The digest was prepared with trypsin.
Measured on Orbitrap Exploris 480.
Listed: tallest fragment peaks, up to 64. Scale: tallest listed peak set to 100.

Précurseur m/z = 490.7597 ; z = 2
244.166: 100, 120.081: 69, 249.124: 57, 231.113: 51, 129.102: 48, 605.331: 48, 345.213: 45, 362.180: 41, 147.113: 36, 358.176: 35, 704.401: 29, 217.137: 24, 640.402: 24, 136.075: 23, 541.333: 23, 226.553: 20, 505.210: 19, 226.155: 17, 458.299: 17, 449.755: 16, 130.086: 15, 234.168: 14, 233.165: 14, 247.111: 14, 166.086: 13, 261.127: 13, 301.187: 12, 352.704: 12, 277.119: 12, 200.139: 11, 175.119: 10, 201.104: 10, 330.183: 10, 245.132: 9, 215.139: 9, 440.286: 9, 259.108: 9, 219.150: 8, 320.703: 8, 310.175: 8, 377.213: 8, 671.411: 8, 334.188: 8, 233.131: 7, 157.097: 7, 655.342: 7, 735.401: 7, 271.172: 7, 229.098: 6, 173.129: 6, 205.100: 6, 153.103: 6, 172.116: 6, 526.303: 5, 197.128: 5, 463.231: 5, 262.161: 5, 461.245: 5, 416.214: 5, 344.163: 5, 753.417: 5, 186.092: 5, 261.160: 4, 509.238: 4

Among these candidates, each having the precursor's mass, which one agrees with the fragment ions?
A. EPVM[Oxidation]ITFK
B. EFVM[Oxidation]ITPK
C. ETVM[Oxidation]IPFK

B, i.e. EFVM[Oxidation]ITPK. b and y ions with a match: 2 for A, 8 for B and 1 for C.

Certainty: 0.99
Fragment matches: 120.081 F immonium; 129.102 y1-H2O; 130.086 y1-NH3; 147.113 y1; 197.128 internal-IT-H2O; 215.139 internal-IT; 226.155 y2-H2O; 233.131 internal-M[Oxidation]I-CO; 244.166 y2; 247.111 internal-VM[Oxidation]; 249.124 a2; 259.108 b2-H2O; 261.127 internal-M[Oxidation]I; 277.119 b2; 320.703 y6-CH4SO²⁺; 345.213 y3; 352.704 y6²⁺; 358.176 b3-H2O; 440.286 y4-H2O; 458.299 y4; 461.245 internal-VM[Oxidation]IT; 505.210 b4-H2O; 541.333 y5-CH4SO; 605.331 y5; 640.402 y6-CH4SO; 704.401 y6